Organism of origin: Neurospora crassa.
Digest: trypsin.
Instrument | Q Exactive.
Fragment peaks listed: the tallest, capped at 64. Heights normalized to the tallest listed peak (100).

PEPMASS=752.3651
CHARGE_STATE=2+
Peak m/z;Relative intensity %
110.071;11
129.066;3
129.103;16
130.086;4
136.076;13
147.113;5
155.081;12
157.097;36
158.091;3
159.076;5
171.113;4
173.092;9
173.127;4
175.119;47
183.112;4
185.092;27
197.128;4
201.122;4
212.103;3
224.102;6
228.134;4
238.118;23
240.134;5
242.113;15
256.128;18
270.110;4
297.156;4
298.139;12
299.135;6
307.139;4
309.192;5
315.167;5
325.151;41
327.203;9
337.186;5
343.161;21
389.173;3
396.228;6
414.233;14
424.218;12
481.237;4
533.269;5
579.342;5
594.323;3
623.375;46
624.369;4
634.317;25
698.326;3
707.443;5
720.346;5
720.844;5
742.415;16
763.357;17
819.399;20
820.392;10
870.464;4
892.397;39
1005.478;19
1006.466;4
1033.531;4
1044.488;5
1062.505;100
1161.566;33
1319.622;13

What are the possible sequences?
* SPGTVGLEETGSVDR: very high, 99%

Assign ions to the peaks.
{"175.119": "y1 +R", "533.269": "y5", "634.317": "y6 +T", "763.357": "y7 +E", "892.397": "y8 +E", "1005.478": "y9 +L", "1062.505": "y10 +G", "1161.566": "y11 +V", "185.092": "b2 +SP", "242.113": "b3 +G", "343.161": "b4 +T", "158.091": "y1-17", "1044.488": "y10-18", "224.102": "b3-18", "325.151": "b4-18", "424.218": "b5-18", "481.237": "b6-18", "594.323": "b7-18", "157.097": "a2", "315.167": "a4", "155.081": "int(PG)", "159.076": "int(GT)", "171.113": "int(GL)", "173.127": "int(TV-28)", "183.112": "int(TV-18)", "201.122": "int(TV)", "238.118": "int(PGT-18)", "256.128": "int(PGT)"}